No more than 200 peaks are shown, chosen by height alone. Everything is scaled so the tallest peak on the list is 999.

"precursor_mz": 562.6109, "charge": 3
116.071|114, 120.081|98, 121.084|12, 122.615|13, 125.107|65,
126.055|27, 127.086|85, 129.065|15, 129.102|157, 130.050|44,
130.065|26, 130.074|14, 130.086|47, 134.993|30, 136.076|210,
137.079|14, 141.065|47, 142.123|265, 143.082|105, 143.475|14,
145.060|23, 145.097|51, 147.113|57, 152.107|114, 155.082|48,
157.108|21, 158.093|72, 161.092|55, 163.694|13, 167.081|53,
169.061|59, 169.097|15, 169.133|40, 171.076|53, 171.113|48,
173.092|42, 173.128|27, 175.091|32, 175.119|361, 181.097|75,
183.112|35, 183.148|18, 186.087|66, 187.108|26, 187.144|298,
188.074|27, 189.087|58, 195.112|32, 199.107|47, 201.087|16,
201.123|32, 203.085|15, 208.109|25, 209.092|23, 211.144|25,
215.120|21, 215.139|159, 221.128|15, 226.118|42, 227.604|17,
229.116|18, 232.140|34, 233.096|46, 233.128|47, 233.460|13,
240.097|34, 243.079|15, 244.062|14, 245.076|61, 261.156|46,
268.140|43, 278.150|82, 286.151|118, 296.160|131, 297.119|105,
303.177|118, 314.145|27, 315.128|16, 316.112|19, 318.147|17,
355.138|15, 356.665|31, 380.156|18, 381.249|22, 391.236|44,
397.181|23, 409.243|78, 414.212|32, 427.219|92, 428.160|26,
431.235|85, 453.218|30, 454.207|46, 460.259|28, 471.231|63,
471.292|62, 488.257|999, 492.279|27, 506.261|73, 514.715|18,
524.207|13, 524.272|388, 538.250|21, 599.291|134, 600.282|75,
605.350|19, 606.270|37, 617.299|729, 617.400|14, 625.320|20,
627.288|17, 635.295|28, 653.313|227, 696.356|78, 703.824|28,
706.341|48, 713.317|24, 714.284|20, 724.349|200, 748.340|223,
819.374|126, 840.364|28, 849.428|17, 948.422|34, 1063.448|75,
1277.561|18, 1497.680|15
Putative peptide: LTPPTLDEAMEGQQR, probability 0.99
Mods: none | Molecular formula: C70H116N20O26S | Precursor mass error: +1.1 ppm | Matched intensity: 59% | Cleavages seen: 11 of 14 | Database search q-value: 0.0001 | Protein: DEAD-box ATP-dependent RNA helicase CshA (cshA, A0A0B6AW52) | Residues: 366-380 | Species: Priestia megaterium | Order not fixed by the main ion series: L1-T2, T5-L6
Explained peaks:
ion	m/z
y1-H2O	157.108
y1-NH3	158.093
int. TP-CO	171.113
int. EA-CO	173.092
int. AM-CO	175.091
y1	175.119
int. TP-H2O	181.097
int. GQ	186.087
a2	187.144
int. PP	195.112
int. TP	199.107
int. EA	201.087
int. LD-CO	201.123
int. AM	203.085
b2	215.139
int. LD	229.116
int. DE	245.076
int. TPP-H2O	278.150
y2-NH3	286.151
int. TPP	296.160
int. EGQ-H2O	297.119
y2	303.177
int. GQQ	314.145
int. EGQ	315.128
int. DEA	316.112
a4	381.249
b4-H2O	391.236
b4	409.243
y3-NH3	414.212
int. PTLD	427.219
y3	431.235
y4-NH3	471.231
y4	488.257
b5-H2O	492.279
int. PPTLD	524.272
y5-H2O	599.291
y5	617.299
int. PPTLDE	653.313
y6	748.340
y7	819.374
b8-H2O	849.428
y8	948.422
y9	1063.448

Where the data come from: Species sampled: Priestia megaterium NBRC 15308 = ATCC 14581. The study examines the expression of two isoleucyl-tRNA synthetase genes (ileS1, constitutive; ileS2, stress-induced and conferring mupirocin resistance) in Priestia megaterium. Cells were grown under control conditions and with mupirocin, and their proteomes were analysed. Conditions of this sample: strain: NBRC 15308 (ATCC 14581). The digesting enzyme was trypsin. Instrument: Q Exactive.